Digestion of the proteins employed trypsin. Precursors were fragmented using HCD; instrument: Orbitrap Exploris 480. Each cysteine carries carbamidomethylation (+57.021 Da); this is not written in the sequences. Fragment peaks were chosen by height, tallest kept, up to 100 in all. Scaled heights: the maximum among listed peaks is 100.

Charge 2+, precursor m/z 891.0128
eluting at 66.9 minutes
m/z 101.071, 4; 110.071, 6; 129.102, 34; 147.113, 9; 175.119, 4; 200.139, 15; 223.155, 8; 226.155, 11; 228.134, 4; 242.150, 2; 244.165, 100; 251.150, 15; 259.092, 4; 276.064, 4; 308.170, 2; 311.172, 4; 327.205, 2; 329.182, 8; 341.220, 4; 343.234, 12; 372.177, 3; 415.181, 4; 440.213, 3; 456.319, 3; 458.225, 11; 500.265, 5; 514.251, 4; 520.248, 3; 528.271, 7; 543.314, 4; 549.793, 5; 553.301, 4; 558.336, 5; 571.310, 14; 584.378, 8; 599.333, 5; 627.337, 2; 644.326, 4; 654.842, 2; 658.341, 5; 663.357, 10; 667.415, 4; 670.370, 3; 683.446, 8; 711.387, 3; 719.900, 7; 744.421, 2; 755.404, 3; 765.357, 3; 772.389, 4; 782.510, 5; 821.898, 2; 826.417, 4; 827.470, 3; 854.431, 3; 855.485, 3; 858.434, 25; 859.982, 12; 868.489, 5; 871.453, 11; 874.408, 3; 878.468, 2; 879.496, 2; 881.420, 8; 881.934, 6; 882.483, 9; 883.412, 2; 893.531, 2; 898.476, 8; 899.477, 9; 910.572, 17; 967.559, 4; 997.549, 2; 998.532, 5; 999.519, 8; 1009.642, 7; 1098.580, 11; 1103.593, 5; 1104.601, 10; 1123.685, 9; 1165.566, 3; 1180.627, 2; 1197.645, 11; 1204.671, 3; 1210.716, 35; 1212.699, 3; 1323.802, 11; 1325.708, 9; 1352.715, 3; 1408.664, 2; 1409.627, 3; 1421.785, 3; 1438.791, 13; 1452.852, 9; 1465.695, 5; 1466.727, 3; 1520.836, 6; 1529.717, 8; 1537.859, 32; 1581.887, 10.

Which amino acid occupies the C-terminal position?
K, that is, lysine.

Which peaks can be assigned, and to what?
y1 +K at 147.113 | y2 +P at 244.165 | y3 +V at 343.234 | y4 +L at 456.319 | y5 +Q at 584.378 | y6 +V at 683.446 | y7 +V at 782.510 | y8 +Q at 910.572 | y9 +V at 1009.642 | y10 +N at 1123.685 | y11 +S at 1210.716 | y12 +I at 1323.802 | y13 +E at 1452.852 | y14 +E at 1581.887 | b2 +AK at 200.139 | b3 +E at 329.182 | b4 +E at 458.225 | b5 +I at 571.310 | b6 +S at 658.341 | b7 +N at 772.389 | b8 +V at 871.453 | b9 +Q at 999.519 | b10 +V at 1098.580 | b10^2 at 549.793 | b11 +V at 1197.645 | b11^2 at 599.333 | b12 +Q at 1325.708 | b12^2 at 663.357 | b13 +L at 1438.791 | b13^2 at 719.900 | b14 +V at 1537.859 | y1-H2O at 129.102 | y2-H2O at 226.155 | b3-H2O at 311.172 | b4-H2O at 440.213 | b5-H2O at 553.301 | b8-NH3 at 854.431 | b11-NH3 at 1180.627 | b12-NH3^2 at 654.842 | b13-NH3^2 at 711.387 | b14-NH3 at 1520.836 | a5 at 543.314 | internal VQ at 228.134 | internal QL at 242.150 | internal EE at 259.092 | internal VQV at 327.205 | internal VQL at 341.220 | internal EEI at 372.177 | imm(Q) at 101.071

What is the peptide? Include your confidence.
AKEEISNVQVVQLVPK [0.99]
Apparently also in the isolation window: HLGPDM[Oxidation]DVPAGDIGVGGR [z=2] - y1 at 175.119 | b2 at 251.150 | b3 at 308.170 | b5 at 520.248 | y6 at 558.336 | y10 at 898.476 | y11 at 997.549